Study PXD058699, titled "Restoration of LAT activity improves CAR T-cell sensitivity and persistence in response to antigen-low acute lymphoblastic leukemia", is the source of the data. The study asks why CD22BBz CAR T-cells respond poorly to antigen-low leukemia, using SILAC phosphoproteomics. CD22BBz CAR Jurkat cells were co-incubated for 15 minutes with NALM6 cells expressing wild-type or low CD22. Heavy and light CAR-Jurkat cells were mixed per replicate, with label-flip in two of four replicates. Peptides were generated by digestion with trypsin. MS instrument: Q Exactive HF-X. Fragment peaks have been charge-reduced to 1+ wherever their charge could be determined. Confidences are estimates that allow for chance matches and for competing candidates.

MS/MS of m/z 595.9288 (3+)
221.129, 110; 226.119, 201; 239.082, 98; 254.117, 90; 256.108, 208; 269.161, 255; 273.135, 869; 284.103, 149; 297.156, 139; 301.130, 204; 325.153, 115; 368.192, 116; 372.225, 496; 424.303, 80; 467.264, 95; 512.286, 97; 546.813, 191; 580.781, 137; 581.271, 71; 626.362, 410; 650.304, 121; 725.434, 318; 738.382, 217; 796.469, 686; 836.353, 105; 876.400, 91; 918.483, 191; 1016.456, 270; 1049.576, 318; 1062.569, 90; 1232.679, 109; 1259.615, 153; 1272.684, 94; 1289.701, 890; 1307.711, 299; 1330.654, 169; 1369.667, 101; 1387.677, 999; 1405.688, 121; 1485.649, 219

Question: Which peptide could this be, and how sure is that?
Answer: NWGAVVRS(ph)PEGT(ph)PQK - 0.99

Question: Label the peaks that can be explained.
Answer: y13-98 (1387.68), a2 (273.14), y3 (372.23), y13 (1485.65), y7-98 (738.38), b2 (301.13), y12-98 (1330.65), y11-98 (1259.62), b2-17 (284.10), y10-98^2+ (580.78), y7 (836.35), y5-98 (512.29)